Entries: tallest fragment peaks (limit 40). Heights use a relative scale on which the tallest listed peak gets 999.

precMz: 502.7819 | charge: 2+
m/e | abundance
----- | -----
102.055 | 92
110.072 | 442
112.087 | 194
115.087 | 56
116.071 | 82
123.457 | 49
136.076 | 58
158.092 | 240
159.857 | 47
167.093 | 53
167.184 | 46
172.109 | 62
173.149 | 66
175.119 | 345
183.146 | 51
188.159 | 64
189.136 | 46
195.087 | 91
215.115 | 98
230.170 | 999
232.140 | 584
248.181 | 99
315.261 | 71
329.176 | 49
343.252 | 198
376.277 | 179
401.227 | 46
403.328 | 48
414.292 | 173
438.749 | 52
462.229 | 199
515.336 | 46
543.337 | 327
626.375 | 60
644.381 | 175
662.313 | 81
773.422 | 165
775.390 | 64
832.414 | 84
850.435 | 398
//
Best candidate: (tmt)-LAETEGR
Probability: 99%
Molecular formula: C39[13C]4H74N11[15N]O15 | Mass error: -0.9 ppm | Intensity explained: 64% | Backbone bonds with an ion: 6 of 6 | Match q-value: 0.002 | From protein: Keratin, type I cytoskeletal 10 (KRT10, P13645) | Protein's organism: Homo sapiens | Measured neutral mass: 1003.549 Da | Cleavage: one end was not made by the enzyme
Explained peaks: Imm-E 102.055 | Imm-R-NH3 112.087 | y1-NH3 158.092 | y1 175.119 | y2-NH3 215.115 | cleaved tag 230.170 | y2 232.140 | a1 315.261 | b1 343.252 | b2 414.292 | y4 462.229 | a3 515.336 | b3 543.337 | b4-H2O 626.375 | b4 644.381 | y6 662.313 | b5 773.422

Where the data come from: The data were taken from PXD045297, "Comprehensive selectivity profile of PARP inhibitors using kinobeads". Sample: Homo sapiens. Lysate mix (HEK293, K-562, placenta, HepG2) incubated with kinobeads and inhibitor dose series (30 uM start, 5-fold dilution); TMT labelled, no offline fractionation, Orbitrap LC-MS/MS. Conditions of this sample: material: lysate mix of HEK293, K-562, HepG2 cells and placenta; method: kinobeads pull-down, TMT labelled. enzyme=trypsin.